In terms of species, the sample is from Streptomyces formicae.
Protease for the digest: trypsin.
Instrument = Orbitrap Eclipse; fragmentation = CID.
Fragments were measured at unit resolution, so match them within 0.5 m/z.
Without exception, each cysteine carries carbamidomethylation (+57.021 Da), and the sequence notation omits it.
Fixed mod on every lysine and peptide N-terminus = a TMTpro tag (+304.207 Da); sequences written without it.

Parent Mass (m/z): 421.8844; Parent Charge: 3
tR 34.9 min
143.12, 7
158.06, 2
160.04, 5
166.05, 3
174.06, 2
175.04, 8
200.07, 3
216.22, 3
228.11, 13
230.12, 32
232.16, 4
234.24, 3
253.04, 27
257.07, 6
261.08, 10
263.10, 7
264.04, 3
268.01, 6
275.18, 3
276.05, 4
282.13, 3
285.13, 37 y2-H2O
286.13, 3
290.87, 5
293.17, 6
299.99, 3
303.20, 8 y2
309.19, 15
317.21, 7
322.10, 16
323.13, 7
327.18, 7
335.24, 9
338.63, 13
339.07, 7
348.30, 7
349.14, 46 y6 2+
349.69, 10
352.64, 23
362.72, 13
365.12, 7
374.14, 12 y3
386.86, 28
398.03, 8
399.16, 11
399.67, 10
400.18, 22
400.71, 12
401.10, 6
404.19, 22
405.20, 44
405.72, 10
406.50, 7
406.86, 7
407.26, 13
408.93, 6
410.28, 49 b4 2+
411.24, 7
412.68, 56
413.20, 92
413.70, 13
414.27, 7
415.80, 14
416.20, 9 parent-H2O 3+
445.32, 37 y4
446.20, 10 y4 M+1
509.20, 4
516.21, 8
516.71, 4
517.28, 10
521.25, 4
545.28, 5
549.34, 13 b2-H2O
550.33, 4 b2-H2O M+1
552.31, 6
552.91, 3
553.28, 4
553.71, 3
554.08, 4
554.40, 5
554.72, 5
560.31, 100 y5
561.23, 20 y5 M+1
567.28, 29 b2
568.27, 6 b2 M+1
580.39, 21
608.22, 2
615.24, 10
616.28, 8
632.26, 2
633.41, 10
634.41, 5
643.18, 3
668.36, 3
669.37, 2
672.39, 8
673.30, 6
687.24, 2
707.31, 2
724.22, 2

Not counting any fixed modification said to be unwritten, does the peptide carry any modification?
None to report.

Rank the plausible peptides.
1. DFHDAAQR [very high, 99%]

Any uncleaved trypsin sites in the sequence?
It has none.

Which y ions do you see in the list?
y2, y3, y4, y5 and y6.